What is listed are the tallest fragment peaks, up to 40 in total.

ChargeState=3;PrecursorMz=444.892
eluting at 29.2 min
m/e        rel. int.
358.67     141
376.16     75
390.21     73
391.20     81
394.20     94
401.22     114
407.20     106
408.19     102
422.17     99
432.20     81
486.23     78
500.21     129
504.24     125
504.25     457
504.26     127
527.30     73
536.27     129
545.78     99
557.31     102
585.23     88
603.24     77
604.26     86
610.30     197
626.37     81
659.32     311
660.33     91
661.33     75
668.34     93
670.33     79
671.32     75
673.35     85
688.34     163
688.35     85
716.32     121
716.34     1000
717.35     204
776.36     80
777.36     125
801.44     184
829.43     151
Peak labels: 407.20 y3 +MEK | 504.25 y4 +P | 610.30 y10 2+ | 659.32 b5 | 716.34 b6 +G | 358.67 b6 2+ | 829.43 b7 +I | 688.34 a6
Sequences that fit:
  LMREEGIPMEK (confidence 99%)
PTMs: none | Calculated mass: 1331.6577 Da | Protein: Ferredoxin--NADP reductase (NEF87_004805, A0ABY6HYA4) | Residues: 657-667 | Species: Candidatus Lokiarchaeum | Order not shown by the fragments: M2-E5, M9-K11

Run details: The origin of the sample is Candidatus Lokiarchaeum ossiferum. Experimental condition: material: formaldehyde-crosslinked cell lysate; treatment: IgG beads (control); extract: immunoprecipitation, on-bead digest. Cleaved with trypsin. Acquisition was done on timsTOF HT.